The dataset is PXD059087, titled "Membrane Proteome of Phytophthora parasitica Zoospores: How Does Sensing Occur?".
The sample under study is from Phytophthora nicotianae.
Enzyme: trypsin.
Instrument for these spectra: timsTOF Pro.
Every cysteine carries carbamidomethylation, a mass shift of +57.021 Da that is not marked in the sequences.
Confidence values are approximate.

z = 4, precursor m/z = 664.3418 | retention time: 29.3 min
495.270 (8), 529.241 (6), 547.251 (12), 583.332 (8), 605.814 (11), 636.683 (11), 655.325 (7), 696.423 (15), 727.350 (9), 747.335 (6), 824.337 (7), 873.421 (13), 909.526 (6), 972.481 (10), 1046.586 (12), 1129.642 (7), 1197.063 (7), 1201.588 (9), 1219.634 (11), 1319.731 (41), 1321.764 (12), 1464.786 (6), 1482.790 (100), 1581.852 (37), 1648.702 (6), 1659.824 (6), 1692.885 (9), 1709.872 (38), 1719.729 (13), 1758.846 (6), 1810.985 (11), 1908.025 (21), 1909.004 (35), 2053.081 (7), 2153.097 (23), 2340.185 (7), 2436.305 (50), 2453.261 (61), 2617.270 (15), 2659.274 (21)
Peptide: EAPGFTGSPTQVYTATHNVLLSHAR
Reliability: 0.90
Formula: C117H180N34O37 | Precursor error: +5.0 ppm | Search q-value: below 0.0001 | Measured neutral mass: 2653.338 Da | Stretches of unproven order: E1-F5, T6-S8, T10-Q11, T14-T16, N18-V19, L21-R25
Peak identities:
1482.790: y13
2436.305: y23-H2O
1319.731: y12
1581.852: y14
2153.097: y20
1908.025: y17
696.423: y6
873.421: b17(2+)
547.251: internal-PGFTGS
1046.586: y9
636.683: y17(3+)
1810.985: y16
1692.885: y15-NH3
583.332: y5
2340.185: y22-NH3
1129.642: y10-H2O
1464.786: y13-H2O
747.335: b8
909.526: y8